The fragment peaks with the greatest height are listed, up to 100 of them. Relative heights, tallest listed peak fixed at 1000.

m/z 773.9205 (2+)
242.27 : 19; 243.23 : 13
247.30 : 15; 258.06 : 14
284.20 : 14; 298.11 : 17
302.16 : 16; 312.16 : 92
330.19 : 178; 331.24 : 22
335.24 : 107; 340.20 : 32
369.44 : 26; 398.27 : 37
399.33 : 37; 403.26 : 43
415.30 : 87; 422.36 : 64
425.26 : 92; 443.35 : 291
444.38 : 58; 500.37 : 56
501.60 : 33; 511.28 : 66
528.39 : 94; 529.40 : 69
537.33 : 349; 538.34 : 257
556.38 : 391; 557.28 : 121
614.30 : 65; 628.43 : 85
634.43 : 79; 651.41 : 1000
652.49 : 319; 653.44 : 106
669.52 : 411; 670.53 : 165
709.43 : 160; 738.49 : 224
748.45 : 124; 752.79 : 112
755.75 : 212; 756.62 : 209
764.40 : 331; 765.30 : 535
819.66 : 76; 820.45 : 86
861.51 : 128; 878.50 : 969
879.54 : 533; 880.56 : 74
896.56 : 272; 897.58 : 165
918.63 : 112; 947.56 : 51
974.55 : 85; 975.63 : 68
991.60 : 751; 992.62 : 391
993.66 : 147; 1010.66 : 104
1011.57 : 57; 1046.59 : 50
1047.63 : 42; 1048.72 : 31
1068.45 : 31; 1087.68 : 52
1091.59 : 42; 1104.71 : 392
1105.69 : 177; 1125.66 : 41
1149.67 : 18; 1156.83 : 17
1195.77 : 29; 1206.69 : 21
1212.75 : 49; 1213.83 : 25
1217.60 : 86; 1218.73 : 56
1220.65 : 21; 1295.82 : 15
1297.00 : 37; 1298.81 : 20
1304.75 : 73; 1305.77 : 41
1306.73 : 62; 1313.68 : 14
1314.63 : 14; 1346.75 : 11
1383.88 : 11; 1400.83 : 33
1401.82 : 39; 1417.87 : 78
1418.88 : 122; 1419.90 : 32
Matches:
1) LSEIILNINN(deam)STSK - 90%
2) LSEIILNIN(deam)NSTSK - 10%
Same sequence; the site is what is uncertain.
Elemental formula: C66H115N17O25 | Explained intensity: 72% | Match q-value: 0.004 | Protein match: SWI/SNF chromatin-remodeling complex subunit SWI1 (SWI1, P09547) | Position in protein: 1207-1220 | Precursor neutral mass: 1545.826 Da
Ion assignments (best match): [(335.24, "y3"), (422.36, "y4"), (537.33, "y5"), (651.41, "y6"), (764.40, "y7"), (878.50, "y8"), (991.60, "y9"), (1104.71, "y10"), (1217.60, "y11"), (330.19, "b3"), (443.35, "b4"), (556.38, "b5"), (669.52, "b6"), (896.56, "b8"), (1010.66, "b9"), (1125.66, "b10"), (1212.75, "b11"), (1313.68, "b12"), (1400.83, "b13"), (634.43, "y6-NH3"), (861.51, "y8-NH3"), (974.55, "y9-NH3"), (1087.68, "y10-NH3"), (312.16, "b3-H2O"), (425.26, "b4-H2O"), (1195.77, "b11-NH3"), (1295.82, "b12-H2O"), (415.30, "a4"), (528.39, "a5"), (765.30, "precursor-H2O++"), (444.38, "b4 iso1"), (557.28, "b5 iso1"), (652.49, "y6 iso1"), (670.53, "b6 iso1"), (879.54, "y8 iso1"), (897.58, "b8 iso1"), (992.62, "y9 iso1"), (1011.57, "b9 iso1"), (1105.69, "y10 iso1"), (1213.83, "b11 iso1"), (1218.73, "y11 iso1"), (1314.63, "b12 iso1")]

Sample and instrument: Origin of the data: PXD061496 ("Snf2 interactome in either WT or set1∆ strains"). Organism(s): Saccharomyces cerevisiae. Experimental condition: material: Snf2-GFP affinity purification; extract: GFP nanobody pull-down, in-gel trypsin digest. Digest: trypsin. Spectra were acquired on Orbitrap Fusion. Low-resolution MS/MS; allow 0.5 m/z on fragment masses.